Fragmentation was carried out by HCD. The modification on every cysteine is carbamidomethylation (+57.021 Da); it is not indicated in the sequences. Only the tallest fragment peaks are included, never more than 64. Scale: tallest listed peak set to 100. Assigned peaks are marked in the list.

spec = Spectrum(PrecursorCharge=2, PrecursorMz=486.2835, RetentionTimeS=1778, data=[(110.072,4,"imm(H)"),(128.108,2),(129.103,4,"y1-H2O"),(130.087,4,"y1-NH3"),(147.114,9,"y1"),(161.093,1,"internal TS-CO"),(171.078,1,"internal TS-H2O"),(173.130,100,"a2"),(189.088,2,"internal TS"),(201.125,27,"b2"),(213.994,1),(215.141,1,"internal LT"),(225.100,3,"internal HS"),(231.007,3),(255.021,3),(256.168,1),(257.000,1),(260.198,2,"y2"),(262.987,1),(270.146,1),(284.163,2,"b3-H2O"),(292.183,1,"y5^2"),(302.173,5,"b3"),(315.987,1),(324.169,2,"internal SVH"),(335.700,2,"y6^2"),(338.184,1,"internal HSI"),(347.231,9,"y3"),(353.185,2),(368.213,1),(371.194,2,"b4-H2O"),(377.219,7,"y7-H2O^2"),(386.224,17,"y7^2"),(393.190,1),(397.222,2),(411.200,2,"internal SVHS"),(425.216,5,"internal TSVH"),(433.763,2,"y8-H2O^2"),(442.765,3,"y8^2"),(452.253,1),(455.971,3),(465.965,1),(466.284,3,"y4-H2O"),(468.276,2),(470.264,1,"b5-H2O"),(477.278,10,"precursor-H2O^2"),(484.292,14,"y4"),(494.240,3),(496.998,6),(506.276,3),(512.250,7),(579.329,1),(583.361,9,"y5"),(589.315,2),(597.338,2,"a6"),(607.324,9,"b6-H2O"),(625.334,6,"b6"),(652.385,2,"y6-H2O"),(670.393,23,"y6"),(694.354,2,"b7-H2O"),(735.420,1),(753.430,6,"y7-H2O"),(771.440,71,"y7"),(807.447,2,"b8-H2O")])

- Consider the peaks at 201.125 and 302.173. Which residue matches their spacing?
  A residue mass of 101.048, that of threonine (T), matches the observed gap of 101.048.

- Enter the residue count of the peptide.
  It contains 9 residues.

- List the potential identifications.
  - SLTSVHSIK: 99%